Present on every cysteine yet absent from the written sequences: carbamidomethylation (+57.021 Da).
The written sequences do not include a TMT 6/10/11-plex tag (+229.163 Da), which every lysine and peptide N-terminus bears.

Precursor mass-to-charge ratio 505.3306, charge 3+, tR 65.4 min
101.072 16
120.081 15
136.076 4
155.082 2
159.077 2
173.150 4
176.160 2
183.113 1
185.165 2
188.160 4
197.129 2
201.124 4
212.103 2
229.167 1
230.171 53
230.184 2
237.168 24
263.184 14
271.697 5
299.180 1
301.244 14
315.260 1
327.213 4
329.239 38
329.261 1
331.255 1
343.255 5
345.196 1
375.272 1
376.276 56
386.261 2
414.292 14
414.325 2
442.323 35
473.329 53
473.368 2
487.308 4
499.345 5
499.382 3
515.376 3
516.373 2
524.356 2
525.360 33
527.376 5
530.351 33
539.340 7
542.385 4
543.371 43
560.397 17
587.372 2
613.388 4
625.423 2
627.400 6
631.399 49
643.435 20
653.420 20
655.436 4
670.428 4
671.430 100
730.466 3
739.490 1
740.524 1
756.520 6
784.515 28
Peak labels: 376.276 is y1 +K | 473.329 is y2 +P | 237.168 is y2 2+ | 530.351 is y3 +G | 631.399 is y4 +T | 730.466 is y5 +V | 329.239 is b1 +V | 442.323 is b2 +L | 543.371 is b3 +T | 671.430 is b4 +Q | 784.515 is b5 +L | 613.388 is y4-H2O | 525.360 is b3-H2O | 653.420 is b4-H2O | 301.244 is a1 | 414.325 is a2 | 515.376 is a3 | 643.435 is a4 | 756.520 is a5 | 155.082 is internal-GP | 159.077 is internal-TG | 183.113 is internal-VT-H2O | 201.124 is internal-VT | 101.072 is imm(Q) | 230.171 is tag ion
Best hit: VLTQLVTGPK [confident]
Modifications: only the fixed ones
Formula: C64[13C]8H126N14[15N]2O18
Calculated mass: 1512.9645 Da
Matched intensity: 80%
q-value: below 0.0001
Stretches of unproven order: none

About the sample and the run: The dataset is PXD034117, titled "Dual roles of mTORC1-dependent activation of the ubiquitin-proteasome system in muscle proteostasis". The biological source of the sample is Mus musculus. Sample details: material: skeletal muscle. The protease here was trypsin. Measurements were performed with Q Exactive HF as the instrument.